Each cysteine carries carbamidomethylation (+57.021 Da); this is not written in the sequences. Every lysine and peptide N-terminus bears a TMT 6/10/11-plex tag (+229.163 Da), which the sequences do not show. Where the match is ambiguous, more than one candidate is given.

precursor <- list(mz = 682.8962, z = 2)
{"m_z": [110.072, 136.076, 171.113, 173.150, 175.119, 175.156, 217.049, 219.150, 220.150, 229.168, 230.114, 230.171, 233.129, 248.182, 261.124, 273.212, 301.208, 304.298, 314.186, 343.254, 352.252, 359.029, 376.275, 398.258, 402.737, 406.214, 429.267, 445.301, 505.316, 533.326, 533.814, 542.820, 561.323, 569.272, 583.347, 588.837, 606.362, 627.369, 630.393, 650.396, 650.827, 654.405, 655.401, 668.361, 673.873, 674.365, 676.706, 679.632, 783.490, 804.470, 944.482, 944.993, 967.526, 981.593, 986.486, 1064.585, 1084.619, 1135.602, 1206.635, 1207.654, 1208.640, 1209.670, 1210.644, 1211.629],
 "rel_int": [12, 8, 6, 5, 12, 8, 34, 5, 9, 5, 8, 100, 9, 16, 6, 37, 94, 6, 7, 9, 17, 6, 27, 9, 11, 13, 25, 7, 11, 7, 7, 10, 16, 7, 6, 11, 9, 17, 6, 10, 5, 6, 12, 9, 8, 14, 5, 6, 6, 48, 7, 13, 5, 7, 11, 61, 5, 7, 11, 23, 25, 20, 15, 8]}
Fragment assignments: 376.275 is y1 +K | 505.316 is y2 +E | 606.362 is y3 +T | 804.470 is y5 +PT | 402.737 is y5^2 | 967.526 is y6 +Y | 1064.585 is y7 +P | 301.208 is b1 +A | 398.258 is b2 +P | 561.323 is b3 +Y | 273.212 is a1 | 533.326 is a3 | 136.076 is immonium Y | 230.171 is tag ion
Peptide matches:
1. APYPTTEK (very high, 98%)
Monoisotopic mass: 1363.7753 Da | Error: +1.9 ppm | Intensity explained: 46% | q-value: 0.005 | Protein: Secretogranin-1 (Chgb, O35314) | Position in protein: 502-509 | Species: Rattus norvegicus | Neutral mass: 1363.778 Da | Peptide ends: one end was not made by the enzyme

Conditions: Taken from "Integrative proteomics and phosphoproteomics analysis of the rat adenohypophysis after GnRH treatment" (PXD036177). Sample species: Rattus norvegicus. Experimental condition: material: adenohypophysis; multiplexed conditions: negative control and GnRH (gonadorelin) treated. The protease here was trypsin. Which instrument and fragmentation? Q Exactive HF and HCD.